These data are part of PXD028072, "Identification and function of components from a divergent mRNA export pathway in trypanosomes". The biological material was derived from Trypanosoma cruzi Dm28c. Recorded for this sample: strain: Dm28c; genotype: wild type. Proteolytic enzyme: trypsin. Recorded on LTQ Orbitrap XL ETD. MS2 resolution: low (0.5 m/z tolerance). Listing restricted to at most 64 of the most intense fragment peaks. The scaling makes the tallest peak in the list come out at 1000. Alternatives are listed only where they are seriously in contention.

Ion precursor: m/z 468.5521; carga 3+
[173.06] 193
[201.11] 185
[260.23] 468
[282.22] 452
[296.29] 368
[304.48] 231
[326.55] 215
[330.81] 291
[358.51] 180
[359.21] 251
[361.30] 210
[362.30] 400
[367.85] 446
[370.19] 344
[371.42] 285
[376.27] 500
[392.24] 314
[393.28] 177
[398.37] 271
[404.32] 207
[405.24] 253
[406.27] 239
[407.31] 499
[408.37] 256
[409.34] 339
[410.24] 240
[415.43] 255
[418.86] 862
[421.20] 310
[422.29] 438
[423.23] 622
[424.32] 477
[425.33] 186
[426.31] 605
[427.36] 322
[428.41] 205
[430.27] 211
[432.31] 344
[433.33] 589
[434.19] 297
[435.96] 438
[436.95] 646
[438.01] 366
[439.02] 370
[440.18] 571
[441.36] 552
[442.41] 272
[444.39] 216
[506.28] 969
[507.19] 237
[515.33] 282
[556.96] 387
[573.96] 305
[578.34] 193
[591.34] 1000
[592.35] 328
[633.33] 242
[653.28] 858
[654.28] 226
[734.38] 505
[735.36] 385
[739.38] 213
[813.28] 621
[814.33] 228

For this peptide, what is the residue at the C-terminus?
Arginine, written R.

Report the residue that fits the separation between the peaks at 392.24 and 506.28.
The distance between the peaks is 114.04, which fits the residue mass of asparagine (N), 114.04.

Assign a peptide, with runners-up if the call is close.
TRPVHC[+57.0215]FNC[+57.0215]GR
Confidence in the match: firm
Other candidates: none

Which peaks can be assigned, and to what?
ion	m/z
y3	392.24
y4	506.28
y5	653.28
y6	813.28
y6^2	407.31
y9^2	573.96
b5	591.34
b5^2	296.29
b6^2	376.27
y4 iso1	507.19
b5 iso1	592.35
y5 iso1	654.28
y6 iso1	814.33

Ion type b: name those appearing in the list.
b5 and b6.